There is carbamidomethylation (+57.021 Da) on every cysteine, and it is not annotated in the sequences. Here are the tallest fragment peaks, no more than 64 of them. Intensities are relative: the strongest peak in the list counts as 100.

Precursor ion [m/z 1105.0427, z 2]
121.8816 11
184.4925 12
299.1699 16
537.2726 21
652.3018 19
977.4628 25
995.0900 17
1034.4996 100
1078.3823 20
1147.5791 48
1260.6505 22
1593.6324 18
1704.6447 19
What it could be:
* GQLYEGDSVIIGPLDDGSFAR [very likely, 90%]
Modifications: none
Molecular formula: C97H149N25O34
Monoisotopic mass: 2208.0699 Da
Share of listed intensity explained: 44%
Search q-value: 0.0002
Protein: GTP-binding protein 2-like (LOC113508880, A0A7E5X548)
Organism: Trichoplusia ni
Neutral mass: 2208.071 Da
Order not shown by the fragments: G1-L3, Y4-V9, I11-G12, P13-D15, G17-R21
Peaks accounted for:
* 299.1699 = b3
* 537.2726 = y5
* 652.3018 = y6
* 977.4628 = y9
* 1147.5791 = y11
* 1260.6505 = y12

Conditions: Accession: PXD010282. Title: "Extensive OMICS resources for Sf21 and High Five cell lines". Organisms in this study: Spodoptera frugiperda and Trichoplusia ni. Sample conditions: strain: High Five; material: cells; extract: tryptic peptides, high pH reversed-phase prefractionated; method: MaxQuant Andromeda peak list, HCD FTMS. Proteins were proteolysed with trypsin. Fragments with a clear isotope pattern were recalculated as singly charged ions.